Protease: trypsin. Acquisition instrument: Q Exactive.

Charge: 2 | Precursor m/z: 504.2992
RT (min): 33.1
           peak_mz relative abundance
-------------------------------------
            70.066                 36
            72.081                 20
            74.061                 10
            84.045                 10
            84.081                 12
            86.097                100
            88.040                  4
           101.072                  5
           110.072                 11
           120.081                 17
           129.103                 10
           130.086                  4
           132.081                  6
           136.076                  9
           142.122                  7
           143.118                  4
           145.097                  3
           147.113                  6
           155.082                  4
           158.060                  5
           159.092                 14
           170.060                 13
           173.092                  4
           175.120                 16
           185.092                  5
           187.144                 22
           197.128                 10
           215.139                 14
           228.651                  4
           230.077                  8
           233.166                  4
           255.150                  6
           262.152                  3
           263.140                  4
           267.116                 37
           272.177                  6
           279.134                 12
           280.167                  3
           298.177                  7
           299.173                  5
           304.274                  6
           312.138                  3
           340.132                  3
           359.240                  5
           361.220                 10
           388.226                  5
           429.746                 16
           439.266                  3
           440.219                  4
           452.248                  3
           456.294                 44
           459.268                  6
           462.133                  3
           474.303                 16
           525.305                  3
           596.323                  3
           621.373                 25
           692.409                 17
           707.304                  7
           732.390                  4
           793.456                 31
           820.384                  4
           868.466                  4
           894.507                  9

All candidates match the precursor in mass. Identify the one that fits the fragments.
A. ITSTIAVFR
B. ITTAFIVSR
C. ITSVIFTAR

Result: B, ITTAFIVSR. Counting the matched b and y ions gives 4 for A, 9 for B and 4 for C.

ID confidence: very high
Assignments:
| m/z | ion |
|---|---|
| 72.081 | immonium V |
| 74.061 | immonium T |
| 86.097 | immonium L/I |
| 120.081 | immonium F |
| 145.097 | TA-CO internal |
| 155.082 | TA-H2O internal |
| 173.092 | TA internal |
| 175.120 | y1 |
| 187.144 | a2 |
| 197.128 | b2-H2O |
| 215.139 | b2 |
| 228.651 | y4-H2O²⁺ |
| 262.152 | y2 |
| 298.177 | b3-H2O |
| 361.220 | y3 |
| 388.226 | y7-H2O²⁺ |
| 456.294 | y4-H2O |
| 474.303 | y4 |
| 621.373 | y5 |
| 692.409 | y6 |
| 793.456 | y7 |
| 894.507 | y8 |